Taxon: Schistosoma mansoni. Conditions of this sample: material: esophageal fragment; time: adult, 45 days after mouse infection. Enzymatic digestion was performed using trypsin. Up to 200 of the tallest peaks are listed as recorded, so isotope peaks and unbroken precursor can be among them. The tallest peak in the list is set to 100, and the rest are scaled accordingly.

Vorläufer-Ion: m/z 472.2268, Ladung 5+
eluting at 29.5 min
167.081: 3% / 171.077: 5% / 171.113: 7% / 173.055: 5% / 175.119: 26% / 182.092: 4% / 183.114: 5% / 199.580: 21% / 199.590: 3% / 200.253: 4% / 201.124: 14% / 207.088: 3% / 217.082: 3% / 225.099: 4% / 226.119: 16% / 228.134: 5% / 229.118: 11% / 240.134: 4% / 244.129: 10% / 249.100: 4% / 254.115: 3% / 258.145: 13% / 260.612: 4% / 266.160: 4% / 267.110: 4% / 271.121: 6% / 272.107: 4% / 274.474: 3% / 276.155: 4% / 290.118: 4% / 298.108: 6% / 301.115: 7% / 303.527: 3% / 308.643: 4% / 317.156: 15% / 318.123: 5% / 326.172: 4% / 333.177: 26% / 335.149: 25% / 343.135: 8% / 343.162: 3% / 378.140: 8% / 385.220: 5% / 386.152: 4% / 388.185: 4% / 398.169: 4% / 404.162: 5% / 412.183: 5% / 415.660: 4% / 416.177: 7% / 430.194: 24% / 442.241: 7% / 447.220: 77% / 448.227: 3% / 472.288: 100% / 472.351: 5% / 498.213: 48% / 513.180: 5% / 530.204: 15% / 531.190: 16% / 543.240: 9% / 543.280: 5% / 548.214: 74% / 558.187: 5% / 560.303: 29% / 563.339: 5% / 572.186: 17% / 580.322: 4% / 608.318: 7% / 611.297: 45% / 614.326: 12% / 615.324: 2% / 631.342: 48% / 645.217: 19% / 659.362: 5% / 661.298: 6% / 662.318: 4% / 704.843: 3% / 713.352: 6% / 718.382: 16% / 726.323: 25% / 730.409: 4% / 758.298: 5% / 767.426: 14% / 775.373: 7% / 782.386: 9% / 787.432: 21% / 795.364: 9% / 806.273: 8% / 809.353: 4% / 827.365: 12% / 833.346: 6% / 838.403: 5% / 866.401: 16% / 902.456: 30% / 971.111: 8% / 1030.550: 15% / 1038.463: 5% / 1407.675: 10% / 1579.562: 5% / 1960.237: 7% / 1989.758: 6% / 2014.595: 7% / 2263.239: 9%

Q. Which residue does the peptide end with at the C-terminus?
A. Residue: lysine (K).

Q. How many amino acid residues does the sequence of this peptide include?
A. 22 residues.

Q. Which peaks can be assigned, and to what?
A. [(276.155, "y(2)"), (333.177, "y(3)"), (447.220, "y(4)"), (560.303, "y(5)"), (631.342, "y(6)"), (730.409, "y(7)"), (787.432, "y(8)"), (902.456, "y(9)"), (1030.550, "y(10)"), (713.352, "y(13)^2"), (404.162, "b(3)"), (548.214, "b(5)"), (661.298, "b(6)"), (833.346, "b(8)"), (543.240, "b(15)^3"), (258.145, "y(2)-18"), (430.194, "y(4)-17"), (543.280, "y(5)-17"), (1407.675, "y(13)-18"), (704.843, "y(13)-17^2"), (782.386, "y(15)-18^2"), (271.121, "b(2)-18"), (272.107, "b(2)-17"), (386.152, "b(3)-18"), (530.204, "b(5)-18"), (531.190, "b(5)-17"), (171.113, "internal-GL"), (173.055, "internal-DG"), (201.124, "internal-LD-28"), (228.134, "internal-LN"), (229.118, "internal-LD"), (244.129, "internal-KD"), (249.100, "internal-EH-18"), (266.160, "internal-HK"), (267.110, "internal-EH"), (301.115, "internal-NGE"), (343.162, "internal-GLDG"), (388.185, "internal-KDSG"), (448.227, "y(4) 13C")]

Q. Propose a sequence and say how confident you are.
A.
#1 C(cam)KDSGLDGVEEHKDGVALNGEK	0.99